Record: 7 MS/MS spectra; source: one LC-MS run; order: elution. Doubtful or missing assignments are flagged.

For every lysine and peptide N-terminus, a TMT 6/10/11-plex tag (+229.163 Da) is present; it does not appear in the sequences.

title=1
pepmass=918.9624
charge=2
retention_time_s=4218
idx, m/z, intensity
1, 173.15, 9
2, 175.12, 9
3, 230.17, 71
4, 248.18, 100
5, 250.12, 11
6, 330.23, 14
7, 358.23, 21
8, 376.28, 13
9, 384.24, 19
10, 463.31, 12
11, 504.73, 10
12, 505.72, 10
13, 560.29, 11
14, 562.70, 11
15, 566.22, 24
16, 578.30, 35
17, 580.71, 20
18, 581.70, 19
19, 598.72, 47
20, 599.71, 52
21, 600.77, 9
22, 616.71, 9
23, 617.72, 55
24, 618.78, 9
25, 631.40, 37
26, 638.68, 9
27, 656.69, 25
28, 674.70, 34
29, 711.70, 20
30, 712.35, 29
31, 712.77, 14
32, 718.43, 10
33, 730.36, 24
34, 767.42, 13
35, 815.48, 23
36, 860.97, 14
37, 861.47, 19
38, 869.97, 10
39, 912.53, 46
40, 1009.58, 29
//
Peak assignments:
376.28	y1+
463.31	y2+
631.40	y4+
718.43	y5+
815.48	y6+
912.53	y7+
1009.58	y8+
358.23	b1+
560.29	b3+
730.36	b5-H3PO4+
330.23	a1+
869.97	parent-H3PO4++
230.17	tag ion
Peptide matches:
  QSDTS(+79.97)PPPSPASK: weak, 60%
  QSDT(+79.97)SPPPSPASK: very weak, 35%
These differ only in where the modification sits.
Neutral mass: 1835.910 Da

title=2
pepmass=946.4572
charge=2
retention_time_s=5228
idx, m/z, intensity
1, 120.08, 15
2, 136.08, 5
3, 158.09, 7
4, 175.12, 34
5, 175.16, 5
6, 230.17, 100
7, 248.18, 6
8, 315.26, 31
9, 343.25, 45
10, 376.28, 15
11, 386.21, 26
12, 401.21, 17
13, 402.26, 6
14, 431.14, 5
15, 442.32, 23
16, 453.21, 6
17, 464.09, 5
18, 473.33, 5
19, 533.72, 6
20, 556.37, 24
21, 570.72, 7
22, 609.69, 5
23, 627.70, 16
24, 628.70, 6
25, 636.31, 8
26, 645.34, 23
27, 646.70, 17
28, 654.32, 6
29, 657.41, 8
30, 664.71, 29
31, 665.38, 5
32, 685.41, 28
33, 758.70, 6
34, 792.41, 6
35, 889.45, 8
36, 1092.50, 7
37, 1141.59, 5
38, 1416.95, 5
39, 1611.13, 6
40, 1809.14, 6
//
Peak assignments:
175.12	y1+
343.25	b1+
442.32	b2+
556.37	b3+
685.41	b4+
1141.59	b8+
158.09	y1-NH3+
315.26	a1+
657.41	a4+
230.17	tag ion
Peptide matches:
  LVNEPETEPSS(+79.97)PQR: weak, 50%
  LVNEPETEPS(+79.97)SPQR: very weak, 30%
  LVNEPET(+79.97)EPSSPQR: very weak, 10%
These differ only in where the modification sits.
Neutral mass: 1890.900 Da

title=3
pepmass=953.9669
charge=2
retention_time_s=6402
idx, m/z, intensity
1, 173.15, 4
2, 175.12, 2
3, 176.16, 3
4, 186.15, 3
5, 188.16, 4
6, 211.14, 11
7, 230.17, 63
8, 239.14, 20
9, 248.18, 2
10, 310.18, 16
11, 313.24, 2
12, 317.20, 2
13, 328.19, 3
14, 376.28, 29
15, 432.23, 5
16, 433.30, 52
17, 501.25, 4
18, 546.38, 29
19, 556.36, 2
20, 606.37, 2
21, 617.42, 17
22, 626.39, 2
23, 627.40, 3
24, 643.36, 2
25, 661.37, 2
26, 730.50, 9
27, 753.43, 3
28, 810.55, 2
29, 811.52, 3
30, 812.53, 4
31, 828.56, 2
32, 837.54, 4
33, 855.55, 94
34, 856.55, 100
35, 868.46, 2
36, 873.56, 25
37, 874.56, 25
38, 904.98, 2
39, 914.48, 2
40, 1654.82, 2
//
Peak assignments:
376.28	y1+
606.37	y3+
753.43	y4+
868.46	y5+
317.20	b1+
432.23	b2+
501.25	b3-H3PO4+
904.98	parent-H3PO4++
230.17	tag ion
Peptide matches:
  SDS(+79.97)GINGVDFTEK: strong, 90%
Modifications: phosphorylation on S3; Calculated mass: 1905.9127 Da; Backbone bonds with an ion: 6 of 12; Neutral mass: 1905.919 Da

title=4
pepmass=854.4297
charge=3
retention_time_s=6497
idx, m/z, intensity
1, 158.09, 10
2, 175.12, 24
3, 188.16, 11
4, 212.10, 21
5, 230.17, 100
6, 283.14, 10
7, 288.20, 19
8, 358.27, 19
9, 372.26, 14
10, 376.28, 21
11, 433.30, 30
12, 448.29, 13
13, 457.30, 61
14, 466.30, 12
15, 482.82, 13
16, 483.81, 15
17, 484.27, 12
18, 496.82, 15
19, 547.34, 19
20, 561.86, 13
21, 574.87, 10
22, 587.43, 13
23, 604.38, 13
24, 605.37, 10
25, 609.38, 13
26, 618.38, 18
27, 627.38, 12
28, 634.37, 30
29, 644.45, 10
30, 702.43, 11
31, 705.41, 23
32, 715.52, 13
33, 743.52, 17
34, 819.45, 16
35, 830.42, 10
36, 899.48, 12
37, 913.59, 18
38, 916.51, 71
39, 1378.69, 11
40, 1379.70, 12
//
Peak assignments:
175.12	y1+
288.20	y2+
1378.69	y12+
158.09	y1-NH3+
484.27	b3-H3PO4+
230.17	tag ion
1379.70	y12+ iso1
Peptide matches:
  NGT(+79.97)EKDGGFTETQLQELR: weak, 50%
  NGTEKDGGFTET(+79.97)QLQELR: very weak, 5%
These differ only in where the modification sits.
Neutral mass: 2560.267 Da

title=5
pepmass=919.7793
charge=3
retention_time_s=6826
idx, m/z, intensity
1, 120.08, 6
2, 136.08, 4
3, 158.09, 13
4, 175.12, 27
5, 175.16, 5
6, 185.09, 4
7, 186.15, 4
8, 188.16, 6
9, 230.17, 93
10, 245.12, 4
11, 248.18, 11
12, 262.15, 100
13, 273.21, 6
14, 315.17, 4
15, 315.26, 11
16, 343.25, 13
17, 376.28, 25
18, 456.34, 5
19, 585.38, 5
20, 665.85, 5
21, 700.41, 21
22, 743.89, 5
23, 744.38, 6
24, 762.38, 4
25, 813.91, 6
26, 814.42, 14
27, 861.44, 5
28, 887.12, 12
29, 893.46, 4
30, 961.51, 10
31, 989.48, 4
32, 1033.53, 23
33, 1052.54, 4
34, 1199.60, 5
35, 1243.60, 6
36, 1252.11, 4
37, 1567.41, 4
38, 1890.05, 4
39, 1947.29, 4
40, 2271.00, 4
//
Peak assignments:
175.12	y1+
262.15	y2+
762.38	y7+
861.44	y8+
1033.53	y10+
343.25	b1+
456.34	b2+
585.38	b3+
700.41	b4+
961.51	b7+
158.09	y1-NH3+
245.12	y2-NH3+
743.89	y14-H3PO4++
813.91	b13-H3PO4++
989.48	b16-H2O++
1199.60	b21-H3PO4++
315.26	a1+
887.12	parent-H3PO4+++
185.09	int(SP)
315.17	int(TVN)
230.17	tag ion
744.38	y14-H3PO4++ iso1
Peptide matches:
  LLEDSSSPDRLS(+79.97)DATVNTVADSR: very strong, 98%
Modifications: phosphorylation on S12; Calculated mass: 2756.3069 Da; Backbone bonds with an ion: 10 of 22; Neutral mass: 2756.316 Da

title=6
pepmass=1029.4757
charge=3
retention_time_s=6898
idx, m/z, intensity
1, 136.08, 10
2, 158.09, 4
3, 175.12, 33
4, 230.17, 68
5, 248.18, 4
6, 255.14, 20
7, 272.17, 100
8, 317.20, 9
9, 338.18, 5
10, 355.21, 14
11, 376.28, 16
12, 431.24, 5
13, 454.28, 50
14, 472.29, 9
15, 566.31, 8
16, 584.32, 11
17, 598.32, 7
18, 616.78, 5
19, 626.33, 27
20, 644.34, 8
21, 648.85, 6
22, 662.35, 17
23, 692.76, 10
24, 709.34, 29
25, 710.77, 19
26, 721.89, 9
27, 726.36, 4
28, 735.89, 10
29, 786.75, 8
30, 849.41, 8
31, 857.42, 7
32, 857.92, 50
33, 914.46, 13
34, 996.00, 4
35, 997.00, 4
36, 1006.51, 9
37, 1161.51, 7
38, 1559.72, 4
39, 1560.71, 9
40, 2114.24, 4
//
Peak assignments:
175.12	y1+
272.17	y2+
317.20	b1+
431.24	b2+
709.34	b4+
598.32	b6++
662.35	b7++
735.89	b8++
857.92	b10++
914.46	b11++
996.00	b12++
158.09	y1-NH3+
255.14	y2-NH3+
355.21	y3-H3PO4+
454.28	y4-H3PO4+
626.33	y6-H3PO4+
1161.51	y10-H3PO4+
849.41	b10-NH3++
566.31	a3+
136.08	immonium Y
230.17	tag ion
Peptide matches:
  SNYDKEQFEDLYEQDGDVT(+79.97)PR: very strong, 99%
Modifications: phosphorylation on T19; Calculated mass: 3085.3960 Da; Backbone bonds with an ion: 11 of 20; Neutral mass: 3085.405 Da

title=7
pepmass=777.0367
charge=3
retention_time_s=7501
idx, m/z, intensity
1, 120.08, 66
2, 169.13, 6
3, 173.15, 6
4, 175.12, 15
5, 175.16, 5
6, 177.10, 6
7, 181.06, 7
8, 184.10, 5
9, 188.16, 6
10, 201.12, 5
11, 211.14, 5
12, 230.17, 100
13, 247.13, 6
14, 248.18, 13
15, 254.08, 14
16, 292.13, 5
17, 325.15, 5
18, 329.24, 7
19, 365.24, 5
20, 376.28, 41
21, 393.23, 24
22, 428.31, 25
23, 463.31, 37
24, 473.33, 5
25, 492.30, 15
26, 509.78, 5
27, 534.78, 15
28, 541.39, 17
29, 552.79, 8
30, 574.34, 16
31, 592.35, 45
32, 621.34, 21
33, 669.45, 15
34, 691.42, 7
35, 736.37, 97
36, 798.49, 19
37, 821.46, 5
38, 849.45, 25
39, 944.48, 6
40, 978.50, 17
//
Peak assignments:
376.28	y1+
463.31	y2+
592.35	y3+
691.42	y4+
393.23	b1+
492.30	b2+
621.34	b3+
736.37	b4+
849.45	b5+
978.50	b6+
574.34	y3-H2O+
365.24	a1+
821.46	a5+
292.13	int(SGF)
120.08	immonium F
230.17	tag ion
Peptide matches:
  YVEDLESGFSS(+79.97)DVESK: very weak, 35%
  YVEDLESGFS(+79.97)SDVESK: very weak, 35%
  YVEDLES(+79.97)GFSSDVESK: very weak, 25%
These differ only in where the modification sits.
Neutral mass: 2328.088 Da

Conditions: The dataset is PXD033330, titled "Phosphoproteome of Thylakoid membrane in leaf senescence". Species: Arabidopsis thaliana. Sample details: material: leaf thylakoid membrane; extract: phosphopeptides (Fe3+-NTA IMAC enrichment); fraction: 03. Protein cleavage by trypsin. Instrument | Q Exactive.